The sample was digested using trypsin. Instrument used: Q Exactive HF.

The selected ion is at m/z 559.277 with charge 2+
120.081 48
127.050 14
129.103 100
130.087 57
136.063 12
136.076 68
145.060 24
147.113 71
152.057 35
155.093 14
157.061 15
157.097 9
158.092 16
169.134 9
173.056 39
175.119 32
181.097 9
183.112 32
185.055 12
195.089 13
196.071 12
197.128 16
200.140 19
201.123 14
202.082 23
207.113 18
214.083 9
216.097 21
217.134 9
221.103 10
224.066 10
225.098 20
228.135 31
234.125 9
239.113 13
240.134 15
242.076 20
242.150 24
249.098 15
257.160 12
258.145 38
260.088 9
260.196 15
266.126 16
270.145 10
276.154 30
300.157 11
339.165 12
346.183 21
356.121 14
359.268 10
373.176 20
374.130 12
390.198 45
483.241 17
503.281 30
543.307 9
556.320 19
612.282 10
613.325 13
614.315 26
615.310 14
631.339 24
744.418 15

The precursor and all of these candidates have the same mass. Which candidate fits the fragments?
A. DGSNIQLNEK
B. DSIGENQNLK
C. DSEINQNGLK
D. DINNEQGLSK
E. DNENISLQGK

A - DGSNIQLNEK. Matched fragment ions of the b and y series: 9 for A, 3 for B, 2 for C, 1 for D and 1 for E.

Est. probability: 0.99
Ion assignments: 129.103 [y1-H2O], 147.113 [y1], 130.087 [y1-NH3], 390.198 [y3], 173.056 [b2], 258.145 [y2-H2O], 503.281 [y4], 276.154 [y2], 614.315 [y5-NH3], 631.339 [y5], 145.060 [a2], 242.076 [b3-H2O], 373.176 [y3-NH3], 744.418 [y6], 356.121 [b4-H2O], 613.325 [y5-H2O], 374.130 [b4], 260.088 [b3]